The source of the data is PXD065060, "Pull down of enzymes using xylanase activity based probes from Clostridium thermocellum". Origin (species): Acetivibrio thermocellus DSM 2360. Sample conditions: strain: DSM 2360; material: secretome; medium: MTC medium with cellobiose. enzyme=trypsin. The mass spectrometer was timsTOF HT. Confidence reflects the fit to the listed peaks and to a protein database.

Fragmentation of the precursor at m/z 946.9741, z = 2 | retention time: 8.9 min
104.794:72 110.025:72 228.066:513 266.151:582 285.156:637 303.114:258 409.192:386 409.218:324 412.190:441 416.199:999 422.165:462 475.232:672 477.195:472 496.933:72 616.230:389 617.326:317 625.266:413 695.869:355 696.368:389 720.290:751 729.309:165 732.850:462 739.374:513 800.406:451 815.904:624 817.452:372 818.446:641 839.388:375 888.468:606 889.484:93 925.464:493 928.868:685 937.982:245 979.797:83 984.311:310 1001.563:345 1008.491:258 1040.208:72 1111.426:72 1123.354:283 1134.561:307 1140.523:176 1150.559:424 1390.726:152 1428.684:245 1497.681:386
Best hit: INGMSPEYLASIDQNIK
How sure: 0.90
Mods: none
Elemental formula: C82H133N21O28S
Mass error: -0.7 ppm
Share of listed intensity explained: 35%
Bond coverage: 7 of 16
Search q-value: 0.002
Protein match: Endo-1,4-beta-xylanase Z (xynZ, P10478)
Location: 725-741
Protein's organism: Acetivibrio thermocellus
Neutral mass: 1891.934 Da
Order not shown by the fragments: I1-G3, P6-Y8, S11-I12, D13-K17
Annotation: 285.16 b3; 303.11 int NGM; 416.20 b4; 477.20 int SPEY; 617.33 y5; 695.87 y12++; 696.37 y12++ isotope; 739.37 y13++; 800.41 y7-NH3; 817.45 y7; 888.47 y8; 937.98 prec-H2O++; 1001.56 y9; 1390.73 y12